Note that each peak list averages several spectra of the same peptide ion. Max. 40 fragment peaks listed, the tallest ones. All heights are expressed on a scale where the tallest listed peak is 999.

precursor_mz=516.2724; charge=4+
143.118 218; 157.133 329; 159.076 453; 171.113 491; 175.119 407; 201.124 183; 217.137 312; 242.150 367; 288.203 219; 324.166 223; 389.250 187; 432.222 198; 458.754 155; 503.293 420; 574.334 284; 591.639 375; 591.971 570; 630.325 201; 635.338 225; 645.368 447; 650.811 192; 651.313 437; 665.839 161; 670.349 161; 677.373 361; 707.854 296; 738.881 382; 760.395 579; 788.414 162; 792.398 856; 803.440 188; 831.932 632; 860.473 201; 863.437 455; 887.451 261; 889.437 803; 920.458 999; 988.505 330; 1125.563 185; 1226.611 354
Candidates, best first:
  SAIQSVHITHVEDAANTLR (very high)
Modifications: none
Elemental formula: C87H144N28O30
Theoretical neutral mass: 2061.0603 Da
Share of listed intensity explained: 50%
Bonds covered: 16 of 18
Protein: D-tagatose-1,6-bisphosphate aldolase subunit GatZ (gatZ, P0C8J8)
Species: Escherichia coli
Stretches of unproven order: S1-A2, I3-Q4
Ion assignments:
  889.437 y8
  831.932 y15 2+
  760.395 y7
  159.076 b2
  645.368 y6
  503.293 y4
  175.119 y1
  738.881 y13 2+
  242.150 int. IQ
  1226.611 y11
  988.505 y9
  574.334 y5
  887.451 y16-NH3 2+
  635.338 y17 3+
  324.166 int. SVH
  288.203 y2
  389.250 y3
  1125.563 y10
  788.414 y14 2+
  670.349 y12 2+

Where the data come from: In terms of species, the sample is from Escherichia coli. Note that fragmentation was by HCD.